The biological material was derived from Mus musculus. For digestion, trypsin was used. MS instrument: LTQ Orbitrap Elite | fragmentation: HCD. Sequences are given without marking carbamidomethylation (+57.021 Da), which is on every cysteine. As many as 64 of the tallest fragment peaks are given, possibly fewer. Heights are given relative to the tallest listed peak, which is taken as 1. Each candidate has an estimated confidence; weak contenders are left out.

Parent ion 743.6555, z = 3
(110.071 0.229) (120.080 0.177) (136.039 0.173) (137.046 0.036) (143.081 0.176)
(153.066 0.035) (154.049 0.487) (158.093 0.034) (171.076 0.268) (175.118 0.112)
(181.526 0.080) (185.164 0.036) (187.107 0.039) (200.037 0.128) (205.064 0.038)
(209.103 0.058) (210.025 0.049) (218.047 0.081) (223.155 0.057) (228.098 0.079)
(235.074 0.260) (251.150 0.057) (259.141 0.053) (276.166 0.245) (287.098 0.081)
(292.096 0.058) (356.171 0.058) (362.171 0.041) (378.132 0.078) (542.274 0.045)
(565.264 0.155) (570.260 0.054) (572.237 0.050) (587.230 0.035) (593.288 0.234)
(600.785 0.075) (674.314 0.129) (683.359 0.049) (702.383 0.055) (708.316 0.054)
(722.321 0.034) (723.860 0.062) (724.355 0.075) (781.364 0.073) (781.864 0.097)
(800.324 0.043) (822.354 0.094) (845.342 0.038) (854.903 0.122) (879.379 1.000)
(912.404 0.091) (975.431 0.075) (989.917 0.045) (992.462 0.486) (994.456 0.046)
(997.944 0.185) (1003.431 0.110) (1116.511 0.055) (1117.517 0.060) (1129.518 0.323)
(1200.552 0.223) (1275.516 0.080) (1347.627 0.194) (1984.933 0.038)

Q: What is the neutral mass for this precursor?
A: 2227.945 Da, found by subtracting 1.00728 from the m/z and multiplying the difference by 3.

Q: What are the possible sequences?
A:
- SM(+15.99)GNDFDVFAHIGNDTSETR, probability 99%

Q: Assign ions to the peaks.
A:
175.118  y1
276.166  y2
593.288  y5
708.316  y6
822.354  y7
879.379  y8
992.462  y9
1129.518  y10
565.264  y10^2
1200.552  y11
600.785  y11^2
1347.627  y12
674.314  y12^2
781.364  y14^2
854.903  y15^2
912.404  y16^2
997.944  y18^2
235.074  b2
292.096  b3
158.093  y1-NH3
259.141  y2-NH3
975.431  y9-NH3
171.076  b2-CH4SO
228.098  b3-CH4SO
722.321  p-CH4SO^3
205.064  internal M(+15.99)G
209.103  internal AH
223.155  internal HI-CO
251.150  internal HI
287.098  internal GND
356.171  internal FAH
362.171  internal FDV
110.071  H immonium
120.080  F immonium
781.864  y14^2 iso1

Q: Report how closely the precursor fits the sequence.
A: The expected m/z is 743.6553, making the error +0.3 ppm.

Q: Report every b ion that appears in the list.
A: b2 and b3.

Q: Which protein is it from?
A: Protein-glutamine gamma-glutamyltransferase 2 (Tgm2, P21981), residues 484 to 503.